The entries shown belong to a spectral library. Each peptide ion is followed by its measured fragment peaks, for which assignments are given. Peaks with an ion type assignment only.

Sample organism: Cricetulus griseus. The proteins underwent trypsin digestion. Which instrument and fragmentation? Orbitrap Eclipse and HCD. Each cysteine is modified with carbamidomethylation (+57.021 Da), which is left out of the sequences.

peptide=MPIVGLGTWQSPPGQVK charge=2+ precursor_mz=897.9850
(147.113 5) (y1)
(183.149 14) (int(PI-CO))
(201.106 10) (a2)
(211.144 15) (int(PI))
(229.101 16) (b2)
(246.182 7) (y2)
(310.213 25) (int(PIV))
(324.174 7) (b3-H2O)
(342.185 73) (b3)
(367.235 11) (int(PIVG))
(380.194 7) (int(PPGQ))
(413.259 15) (a4)
(431.262 4) (y4)
(441.254 24) (b4)
(470.281 4) (a5)
(479.262 5) (int(PPGQV))
(480.319 13) (int(PIVGL))
(498.275 14) (b5)
(528.315 13) (y5)
(583.365 13) (a6)
(611.360 13) (b6)
(625.368 100) (y6)
(668.381 5) (b7)
(712.400 39) (y7)
(727.395 4) (y14(2+))
(751.418 4) (b8-H2O)
(769.428 4) (b8)
(823.439 9) (y8-NH3)
(823.957 3) (y16-NH3(2+))
(832.463 9) (y16(2+))
(832.965 13) (y16(2+) isotope)
(840.459 13) (y8)
(888.979 7) (precursor-H2O(2+))
(889.479 11) (precursor-H2O(2+) isotope)
(1026.538 21) (y9)
(1083.566 5) (b10)
(1127.586 17) (y10)
(1152.586 5) (b11-H2O)
(1166.595 4) (y11-H2O)
(1167.592 4) (y11-H2O isotope)
(1170.599 7) (b11)
(1184.608 58) (y11)
(1297.691 14) (y12)
(1336.704 5) (y13-H2O)
(1337.700 7) (y13-H2O isotope)
(1354.712 65) (y13)
(1453.781 30) (y14)
(1566.863 8) (y15)
(1567.867 8) (y15 isotope)
How sure: firm

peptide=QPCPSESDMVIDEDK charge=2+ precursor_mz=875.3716
(147.113 6) (y1)
(185.092 2) (int(PS))
(208.108 12) (b2-H2O)
(209.092 5) (b2-NH3)
(226.119 4) (b2)
(258.091 4) (int(PC))
(262.140 16) (y2)
(296.124 3) (int(PSE-H2O))
(314.135 4) (int(PSE))
(327.112 3) (int(CPS-H2O))
(345.124 3) (int(CPS))
(368.139 3) (b3-H2O)
(369.123 35) (b3-NH3)
(373.172 8) (y3-H2O)
(386.150 5) (b3)
(391.183 9) (y3)
(506.210 28) (y4)
(516.195 5) (int(PSESD))
(553.209 3) (b5-NH3)
(619.294 23) (y5)
(647.234 3) (int(PSESDM))
(673.792 2) (y12-H2O(2+))
(682.252 3) (b6-NH3)
(682.799 17) (y12(2+))
(718.363 9) (y6)
(753.809 3) (y13-H2O(2+))
(762.815 9) (y13(2+))
(849.402 9) (y7)
(866.365 100) (precursor-H2O(2+))
(883.326 6) (b8-H2O)
(884.314 4) (b8-NH3)
(964.430 7) (y8)
(1014.365 5) (b9-H2O)
(1051.462 23) (y9)
(1113.435 10) (b10-H2O)
(1162.495 3) (y10-H2O)
(1180.505 9) (y10)
(1226.520 7) (b11-H2O)
(1267.536 11) (y11)
(1341.546 7) (b12-H2O)
(1346.577 3) (y12-H2O)
(1364.589 29) (y12)
(1470.588 5) (b13-H2O)
(1524.620 9) (y13)
(1585.614 5) (b14-H2O)
How sure: firm

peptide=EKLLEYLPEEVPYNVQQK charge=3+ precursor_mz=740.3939
(227.103 12) (int(PE))
(233.129 5) (int(PY-CO))
(240.135 6) (b2-H2O)
(258.145 5) (b2)
(261.124 5) (int(PY))
(356.146 25) (int(PEE))
(375.167 7) (int(PYN))
(438.733 45) (y7(2+))
(455.215 9) (int(PEEV))
(474.235 5) (int(VPYN))
(602.295 5) (int(PYNVQ))
(616.342 11) (y5)
(758.410 6) (b6-H2O)
(776.422 7) (b6)
(779.408 13) (y6)
(859.436 5) (b14(2+))
(871.495 12) (b7-H2O)
(876.460 100) (y7)
(889.506 20) (b7)
(975.529 8) (y8)
(1115.599 5) (b9)
(1244.645 19) (b10)
(1343.716 7) (b11)
How sure: firm

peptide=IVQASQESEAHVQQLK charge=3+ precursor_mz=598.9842
(147.113 8) (y1)
(172.108 5) (int(QA-CO))
(185.165 72) (a2)
(200.103 8) (int(QA))
(213.160 28) (b2)
(216.098 7) (int(SQ))
(228.135 10) (int(VQ))
(260.197 7) (y2)
(269.125 4) (int(QAS-H2O))
(287.136 5) (int(QAS))
(341.219 14) (b3)
(345.141 4) (int(SQE))
(388.257 6) (y3)
(412.247 4) (y7(2+))
(499.289 4) (b5)
(516.316 13) (y4)
(520.282 13) (y9(2+))
(575.798 5) (y10-H2O(2+))
(584.803 15) (y10(2+))
(615.384 13) (y5)
(639.827 5) (y11-H2O(2+))
(640.321 15) (b12(2+))
(648.832 8) (y11(2+))
(683.343 3) (y12-H2O(2+))
(683.840 5) (y12-NH3(2+))
(692.348 45) (y12(2+))
(718.859 7) (y13-H2O(2+))
(727.867 63) (y13(2+))
(752.443 18) (y6)
(782.891 34) (y14-H2O(2+))
(783.388 100) (y14-NH3(2+))
(791.896 43) (y14(2+))
(823.480 15) (y7)
(841.431 15) (y15(2+))
(952.522 9) (y8)
(1039.555 22) (y9)
(1168.598 16) (y10)
(1296.656 3) (y11)
(1383.687 8) (y12)
How sure: firm